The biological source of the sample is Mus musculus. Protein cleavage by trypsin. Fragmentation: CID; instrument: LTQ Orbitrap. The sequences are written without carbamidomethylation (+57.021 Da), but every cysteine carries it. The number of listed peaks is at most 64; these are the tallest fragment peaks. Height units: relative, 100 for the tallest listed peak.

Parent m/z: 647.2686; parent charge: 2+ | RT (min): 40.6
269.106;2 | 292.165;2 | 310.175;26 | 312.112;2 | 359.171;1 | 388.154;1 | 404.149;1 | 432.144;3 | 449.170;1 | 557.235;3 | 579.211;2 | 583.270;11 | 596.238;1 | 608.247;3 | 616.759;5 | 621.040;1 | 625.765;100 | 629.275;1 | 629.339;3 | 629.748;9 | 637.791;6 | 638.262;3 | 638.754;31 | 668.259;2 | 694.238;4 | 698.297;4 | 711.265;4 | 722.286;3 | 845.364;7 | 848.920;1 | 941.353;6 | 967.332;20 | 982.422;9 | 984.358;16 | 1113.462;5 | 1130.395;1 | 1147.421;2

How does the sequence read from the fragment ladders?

The precursor appears at m/z 647.2686 with charge 2+; its neutral mass is 1292.523 Da.

y ladder as read from the C-terminus, with water plus a proton (19.018) as the base:
y2 310.175: +291.157 = possibly K + Y
y? 583.270: +273.095 = possibly C(+57.02) + L/I, or S + W
y? 698.297: +115.027 = D
y? 845.364: +147.067 = F
y? 982.422: +137.058 = H
y? 1113.462: +131.040 = M
MH+ exceeds the last y ion by 180.07, corresponding to H with the terminal +43.01

We read the b series from the N-terminus, starting from a proton (1.007):
b? 312.112: +311.105 = residues left unassigned
b? 449.170: +137.058 = H
b? 596.238: +147.068 = F
b? 711.265: +115.027 = D
b? 984.358: +273.093 = possibly S + W
b? 1147.421: +163.063 = Y
MH+ minus water minus the last b ion: 128.10 = K

Partial sequence: (+43.01)-HMHFD(273.093 Da)YK.

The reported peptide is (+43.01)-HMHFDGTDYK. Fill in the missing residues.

Gap 273.093 -> GTD (273.096)
Peptide mass: 1292.524 Da (calculated).

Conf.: 85%
Fragment assignments:
ion	m/z
internal-MH	269.106
y2-H2O	292.165
y2	310.175
b2	312.112
b3	449.170
y9^2	557.235
y5	583.270
b4	596.238
precursor-H2O^2	638.262
precursor-NH3^2	638.754
y6	698.297
b5	711.265
y7	845.364
y8	982.422
b8	984.358
y9	1113.462
b9	1147.421